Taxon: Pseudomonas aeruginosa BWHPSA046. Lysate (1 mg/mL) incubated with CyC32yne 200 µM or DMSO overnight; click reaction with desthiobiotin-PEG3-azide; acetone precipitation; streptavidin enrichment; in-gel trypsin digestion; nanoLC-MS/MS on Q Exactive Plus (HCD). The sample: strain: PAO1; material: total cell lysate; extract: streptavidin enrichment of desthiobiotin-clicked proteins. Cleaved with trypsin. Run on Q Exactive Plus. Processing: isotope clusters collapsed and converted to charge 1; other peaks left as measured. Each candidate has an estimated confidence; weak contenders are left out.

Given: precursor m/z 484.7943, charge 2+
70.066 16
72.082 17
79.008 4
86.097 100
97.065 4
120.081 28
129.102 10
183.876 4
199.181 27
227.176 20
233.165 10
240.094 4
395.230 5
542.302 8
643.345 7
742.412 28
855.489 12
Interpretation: ILVTFFTK
Est. probability: 99%
Runners-up: none close
PTMs: none
Calculated monoisotopic mass: 967.5743 Da
Share of listed intensity explained: 86%
From protein: DNA 3'-5' helicase II (DT376_02095, A0A367MH91)
Order taken from the database: F6-K8
Marked peaks:
y(3) 395.23
y(4) 542.30
y(5) 643.35
y(6) 742.41
y(7) 855.49
b(2) 227.18
y(1)-H2O 129.10
a(2) 199.18
Imm-V 72.08
Imm-L/I 86.10
Imm-F 120.08